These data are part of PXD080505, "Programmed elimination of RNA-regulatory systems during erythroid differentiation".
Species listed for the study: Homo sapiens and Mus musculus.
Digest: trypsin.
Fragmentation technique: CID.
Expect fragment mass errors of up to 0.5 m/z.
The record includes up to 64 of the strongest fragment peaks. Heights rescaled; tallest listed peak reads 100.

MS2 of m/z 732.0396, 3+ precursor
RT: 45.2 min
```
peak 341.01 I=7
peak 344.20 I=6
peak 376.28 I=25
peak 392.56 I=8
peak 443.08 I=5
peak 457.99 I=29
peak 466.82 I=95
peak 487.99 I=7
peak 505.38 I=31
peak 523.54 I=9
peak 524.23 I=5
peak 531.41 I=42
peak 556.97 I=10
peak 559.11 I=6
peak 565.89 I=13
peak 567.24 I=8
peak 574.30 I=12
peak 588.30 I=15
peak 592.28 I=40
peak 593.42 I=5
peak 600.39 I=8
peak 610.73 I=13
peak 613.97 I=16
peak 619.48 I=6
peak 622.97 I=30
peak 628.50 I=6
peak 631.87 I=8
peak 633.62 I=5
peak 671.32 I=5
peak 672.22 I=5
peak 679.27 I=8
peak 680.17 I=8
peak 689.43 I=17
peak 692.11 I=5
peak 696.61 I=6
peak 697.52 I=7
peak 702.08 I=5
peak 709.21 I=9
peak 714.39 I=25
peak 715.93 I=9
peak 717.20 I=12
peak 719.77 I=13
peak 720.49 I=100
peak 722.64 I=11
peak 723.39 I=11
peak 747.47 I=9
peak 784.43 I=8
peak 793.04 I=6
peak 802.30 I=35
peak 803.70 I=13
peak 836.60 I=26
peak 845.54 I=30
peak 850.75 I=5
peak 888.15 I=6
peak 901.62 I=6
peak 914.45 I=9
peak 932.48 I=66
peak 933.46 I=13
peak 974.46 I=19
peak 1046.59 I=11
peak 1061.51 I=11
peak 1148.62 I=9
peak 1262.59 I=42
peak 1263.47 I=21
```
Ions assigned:
y(1) +K[+229.1629] 376.28
y(2) +E 505.38
y(3) +S 592.28
y(4) +Q 720.49
y(6) +PD 932.48
y(6)^2+ 466.82
y(7) +N 1046.59
y(8)^2+ +S 567.24
y(9)^2+ +S 610.73
y(13)^2+ 803.70
b(1) +[+229.1629]-N 344.20
b(3) +PF 588.30
b(4) +T 689.43
b(7) +LGD 974.46
b(8) +S 1061.51
b(8)^2+ 531.41
b(9) +S 1148.62
b(10) +N 1262.59
b(10)^2+ 631.87
b(14)^2+ 845.54
y(3)-H2O 574.30
y(6)-H2O 914.45
b(5)-H2O 784.43
b(9)-H2O^2+ 565.89
b(10)-H2O^2+ 622.97
b(13)-H2O^2+ 793.04
b(14)-H2O^2+ 836.60
b(13)^2+ or b(5) 802.30
y(3) 13C 593.42
y(6) 13C 933.46
b(10) 13C 1263.47
Best match: [+229.1629]-NPFTLGDSSNPDQSEK[+229.1629] (prob. 99%)
Mods: a TMT 6/10/11-plex tag on the N-terminus and a TMT 6/10/11-plex tag on K16; Monoisotopic mass: 2193.0955 Da; Intensity explained: 73%; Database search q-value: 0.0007; Protein: Zinc finger protein ZPR1 (Zpr1, Q62384); Protein's organism: Mus musculus